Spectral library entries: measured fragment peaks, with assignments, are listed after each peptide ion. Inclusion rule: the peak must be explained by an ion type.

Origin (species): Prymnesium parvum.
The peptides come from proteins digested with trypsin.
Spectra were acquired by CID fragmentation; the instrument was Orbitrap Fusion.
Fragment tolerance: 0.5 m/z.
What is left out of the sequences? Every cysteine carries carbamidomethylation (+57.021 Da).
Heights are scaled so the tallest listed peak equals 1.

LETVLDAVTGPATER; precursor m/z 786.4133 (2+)
1. 630.4   1.00 (y6)
2. 573.3   0.89 (y5)
3. 731.5   0.60 (y7)
4. 942.5   0.39 (b9)
5. 999.6   0.30 (b10)
6. 777.5   0.30 (precursor-H2O++)
7. 841.4   0.26 (b8)
8. 830.5   0.19 (y8)
9. 1016.5   0.17 (y10)
10. 671.4   0.15 (b6)
11. 981.6   0.12 (b10-H2O)
12. 823.5   0.08 (b8-H2O)
13. 742.5   0.08 (b7)
14. 1129.7   0.07 (y11)
15. 304.2   0.06 (y2)
16. 1167.8   0.06 (b12)
17. 425.3   0.05 (b4-H2O)
18. 672.4   0.05 (b6 M+1)
Probability: 99%